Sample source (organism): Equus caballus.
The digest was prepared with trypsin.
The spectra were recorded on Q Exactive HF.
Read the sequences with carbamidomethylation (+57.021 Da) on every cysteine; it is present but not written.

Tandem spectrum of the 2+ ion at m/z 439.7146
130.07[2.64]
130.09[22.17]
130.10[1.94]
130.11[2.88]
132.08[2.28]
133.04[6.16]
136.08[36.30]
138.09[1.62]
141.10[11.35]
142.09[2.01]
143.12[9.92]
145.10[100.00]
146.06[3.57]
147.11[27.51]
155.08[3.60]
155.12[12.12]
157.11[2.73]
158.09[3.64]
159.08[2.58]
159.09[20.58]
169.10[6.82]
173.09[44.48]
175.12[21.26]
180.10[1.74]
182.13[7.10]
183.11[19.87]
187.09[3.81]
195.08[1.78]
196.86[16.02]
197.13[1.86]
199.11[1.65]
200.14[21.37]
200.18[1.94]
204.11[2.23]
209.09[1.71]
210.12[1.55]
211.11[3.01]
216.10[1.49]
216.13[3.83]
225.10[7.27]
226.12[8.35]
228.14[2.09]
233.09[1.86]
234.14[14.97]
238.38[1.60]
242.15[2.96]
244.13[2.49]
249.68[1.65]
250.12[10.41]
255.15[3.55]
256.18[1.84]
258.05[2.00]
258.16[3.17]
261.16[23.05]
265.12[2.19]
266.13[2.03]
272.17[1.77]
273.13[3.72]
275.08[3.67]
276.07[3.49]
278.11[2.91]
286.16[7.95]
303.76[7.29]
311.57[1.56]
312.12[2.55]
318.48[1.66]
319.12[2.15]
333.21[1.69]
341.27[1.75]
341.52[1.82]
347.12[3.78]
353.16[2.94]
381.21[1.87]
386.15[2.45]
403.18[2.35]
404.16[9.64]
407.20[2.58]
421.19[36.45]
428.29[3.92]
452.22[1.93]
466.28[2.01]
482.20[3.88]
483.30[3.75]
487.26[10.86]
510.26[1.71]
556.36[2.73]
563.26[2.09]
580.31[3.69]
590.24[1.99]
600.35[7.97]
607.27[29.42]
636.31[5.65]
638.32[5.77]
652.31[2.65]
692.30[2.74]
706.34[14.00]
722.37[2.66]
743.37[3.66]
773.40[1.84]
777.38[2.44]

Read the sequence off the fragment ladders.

The neutral mass calculated from the precursor m/z 439.7146 and charge 2+ is 877.415 Da.

From the C-terminus, the y series, with water plus one proton (19.018) as its origin:
y1 147.11: +128.09 = K
y2 261.16: +114.05 = N
y3 421.19: +160.03 = C(+57.02)
y4 607.27: +186.08 = W
y5 706.34: +99.07 = V
y6 777.38: +71.04 = A
Difference between MH+ and the last y ion: 101.04 = T

So the match is TAVWCNK, and its mass works out to 877.412 Da.

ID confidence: 0.99
Assigned peaks:
- y1-NH3, 130.09
- immonium C(cam), 133.04
- a2, 145.10
- y1, 147.11
- b2-H2O, 155.08
- immonium W, 159.09
- b2, 173.09
- y2-NH3, 244.13
- int VW-CO, 258.16
- y2, 261.16
- int CN, 275.08
- int VW, 286.16
- int WC-CO, 319.12
- int WC, 347.12
- y3-H2O, 403.18
- y3-NH3, 404.16
- y3, 421.19
- y4-NH3, 590.24
- y4, 607.27
- y5, 706.34
- y6, 777.38